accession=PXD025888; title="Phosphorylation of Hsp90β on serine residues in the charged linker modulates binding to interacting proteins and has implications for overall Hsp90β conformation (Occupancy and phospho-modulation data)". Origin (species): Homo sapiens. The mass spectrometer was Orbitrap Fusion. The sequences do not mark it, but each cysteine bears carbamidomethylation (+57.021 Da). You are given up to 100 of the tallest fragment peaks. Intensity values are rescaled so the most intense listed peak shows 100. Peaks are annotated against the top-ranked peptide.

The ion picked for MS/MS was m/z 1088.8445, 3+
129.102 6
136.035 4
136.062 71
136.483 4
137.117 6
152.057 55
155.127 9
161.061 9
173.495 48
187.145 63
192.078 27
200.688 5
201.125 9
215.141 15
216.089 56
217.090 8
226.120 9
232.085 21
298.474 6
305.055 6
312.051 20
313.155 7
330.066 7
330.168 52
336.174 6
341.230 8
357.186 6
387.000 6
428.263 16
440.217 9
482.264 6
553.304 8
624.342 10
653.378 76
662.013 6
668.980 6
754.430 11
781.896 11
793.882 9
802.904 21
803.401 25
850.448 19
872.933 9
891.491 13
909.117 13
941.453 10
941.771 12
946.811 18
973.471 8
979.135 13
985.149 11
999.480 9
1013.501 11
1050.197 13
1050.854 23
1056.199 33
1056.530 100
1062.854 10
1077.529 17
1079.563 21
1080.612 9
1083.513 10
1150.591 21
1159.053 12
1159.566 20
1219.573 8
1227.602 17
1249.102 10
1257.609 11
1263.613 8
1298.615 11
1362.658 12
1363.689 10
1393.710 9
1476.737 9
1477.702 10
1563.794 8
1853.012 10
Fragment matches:
mz,ion
155.127,y1
341.230,y3
428.263,y4
653.378,y6
754.430,y7
891.491,y8
1079.563,y10
1150.591,y11
802.904,y15++
979.135,y28+++
215.141,b2
330.168,b3
850.448,b9
1013.501,b10
137.117,y1-H2O
793.882,y15-H2O++
872.933,y17-H3PO4++
1077.529,y21-H3PO4++
1159.053,y22-H3PO4++
1227.602,y23-H3PO4++
1298.615,y25-H3PO4++
1362.658,y27-H3PO4++
482.264,b5-H2O
553.304,b6-H2O
624.342,b7-H2O
1476.737,b15-NH3
781.896,b16-H3PO4++
1257.609,b25-H3PO4++
187.145,a2
1056.199,parent-H3PO4+++
313.155,PQS internal
336.174,HTP internal
357.186,DLGA internal
803.401,y15++ isotope
1056.530,parent-H3PO4+++ isotope
1159.566,y22-H3PO4++ isotope
Assignment: TIDLGAAAHYTGDK[+8.0142]AS[+79.9663]PDQNASTHTPQSSVK[+8.0142] 95%
Mods: a heavy SILAC label on K14, phosphorylation on S16 and a heavy SILAC label on K31 | Matched intensity: 54% | Species: Homo sapiens | Order not shown by the fragments: T1-I2, L4-H9, T11-S16, P17-N20, S22-T23, P26-Q27, S29-V30